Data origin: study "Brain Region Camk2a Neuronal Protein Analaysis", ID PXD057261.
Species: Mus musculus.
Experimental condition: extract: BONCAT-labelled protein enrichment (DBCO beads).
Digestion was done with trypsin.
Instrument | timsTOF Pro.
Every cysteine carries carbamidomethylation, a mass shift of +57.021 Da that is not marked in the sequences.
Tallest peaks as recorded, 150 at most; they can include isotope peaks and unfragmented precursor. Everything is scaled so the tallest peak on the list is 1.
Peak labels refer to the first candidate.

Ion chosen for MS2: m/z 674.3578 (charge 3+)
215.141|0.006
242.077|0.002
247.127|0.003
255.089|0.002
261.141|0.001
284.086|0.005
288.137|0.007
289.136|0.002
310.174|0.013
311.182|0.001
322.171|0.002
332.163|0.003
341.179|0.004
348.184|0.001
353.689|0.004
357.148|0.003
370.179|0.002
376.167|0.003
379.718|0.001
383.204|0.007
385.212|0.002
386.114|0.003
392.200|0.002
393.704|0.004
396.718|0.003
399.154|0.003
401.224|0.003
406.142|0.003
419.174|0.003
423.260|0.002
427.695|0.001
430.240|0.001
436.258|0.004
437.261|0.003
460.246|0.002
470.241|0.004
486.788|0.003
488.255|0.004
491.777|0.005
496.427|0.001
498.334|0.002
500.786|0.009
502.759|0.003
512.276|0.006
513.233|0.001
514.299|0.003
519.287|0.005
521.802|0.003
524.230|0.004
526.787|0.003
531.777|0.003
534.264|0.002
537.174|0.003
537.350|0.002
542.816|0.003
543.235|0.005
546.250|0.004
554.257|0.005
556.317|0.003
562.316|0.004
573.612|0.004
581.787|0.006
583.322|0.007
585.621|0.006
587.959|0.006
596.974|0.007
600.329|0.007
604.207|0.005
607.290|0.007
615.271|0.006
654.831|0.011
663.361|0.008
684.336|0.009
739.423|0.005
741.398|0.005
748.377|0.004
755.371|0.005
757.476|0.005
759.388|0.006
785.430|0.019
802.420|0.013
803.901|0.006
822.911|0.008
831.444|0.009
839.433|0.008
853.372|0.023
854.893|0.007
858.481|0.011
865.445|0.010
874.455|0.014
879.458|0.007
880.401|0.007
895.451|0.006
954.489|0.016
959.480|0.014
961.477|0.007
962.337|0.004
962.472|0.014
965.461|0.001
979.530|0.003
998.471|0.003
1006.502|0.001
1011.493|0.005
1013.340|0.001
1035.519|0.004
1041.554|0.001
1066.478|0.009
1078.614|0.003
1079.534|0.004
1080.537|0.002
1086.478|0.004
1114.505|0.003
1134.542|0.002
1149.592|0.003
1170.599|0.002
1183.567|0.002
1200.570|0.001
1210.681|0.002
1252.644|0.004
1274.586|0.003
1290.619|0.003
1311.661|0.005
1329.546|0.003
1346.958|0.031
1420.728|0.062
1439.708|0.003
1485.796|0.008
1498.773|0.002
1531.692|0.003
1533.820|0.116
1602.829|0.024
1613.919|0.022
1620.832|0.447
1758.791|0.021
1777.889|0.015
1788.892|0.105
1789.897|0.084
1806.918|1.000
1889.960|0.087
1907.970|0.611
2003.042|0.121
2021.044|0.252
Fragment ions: 1806.918: y14; 1907.970: y15; 1620.832: y13; 2021.044: p; 1533.820: y12; 1788.892: y14-H2O; 1889.960: y15-H2O; 1789.897: y14-H2O iso1; 1420.728: y11; 1602.829: y13-H2O; 954.489: y15++; 802.420: y13-NH3++; 310.174: y2; 383.204: b3-H2O; 288.137: TW internal; 583.322: b5-H2O; 895.451: y14-NH3++; 215.141: b2; 491.777: b8-NH3++; 488.255: b4; 470.241: b4-H2O; 401.224: b3; 1290.619: y10-NH3; 423.260: y3
Best match: ITWSIIREH(+15.99)M(+15.99)GEILYK (35%)
Measured neutral mass: 2020.052 Da